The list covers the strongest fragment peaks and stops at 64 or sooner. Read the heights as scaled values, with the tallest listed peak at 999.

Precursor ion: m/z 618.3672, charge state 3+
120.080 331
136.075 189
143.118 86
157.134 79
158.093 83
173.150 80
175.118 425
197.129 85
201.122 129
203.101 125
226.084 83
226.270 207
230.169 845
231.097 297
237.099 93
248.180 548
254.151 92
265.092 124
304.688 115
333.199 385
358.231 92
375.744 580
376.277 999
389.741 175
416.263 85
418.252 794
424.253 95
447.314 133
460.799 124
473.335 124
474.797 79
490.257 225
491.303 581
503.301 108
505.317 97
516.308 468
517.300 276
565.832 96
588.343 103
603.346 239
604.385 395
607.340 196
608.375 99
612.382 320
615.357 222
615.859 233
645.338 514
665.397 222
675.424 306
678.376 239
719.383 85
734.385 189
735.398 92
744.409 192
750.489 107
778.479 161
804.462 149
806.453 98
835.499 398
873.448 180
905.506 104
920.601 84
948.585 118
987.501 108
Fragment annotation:
376.28	y1
230.17	tag ion
418.25	b6++
491.30	y2
516.31	b8-H2O++
835.50	b6
604.39	y3
333.20	b4++
675.42	y4
665.40	b4
389.74	b5++
778.48	b5
804.46	y5
948.59	b7
304.69	b3++
905.51	y6
608.38	b3
424.25	b1
474.80	b7++
Proposed peptide: (tmt)-H(cam)LAGLGLTEAIDK(tmt) (90%)
Intensity explained: 44%
Cleavages seen: 11 of 12
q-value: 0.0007
From protein: Serpin H1 (SERPINH1, P50454)
Residues: 320-332
Species: Homo sapiens

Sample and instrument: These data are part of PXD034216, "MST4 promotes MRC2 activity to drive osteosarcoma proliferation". Source species: Homo sapiens. Recorded for this sample: strain: SaOS-2; material: osteosarcoma cells; tmt mix: MST4 overexpression and empty vector control, three replicates each. Protease: trypsin. Instrument: Orbitrap Fusion; fragmentation: HCD.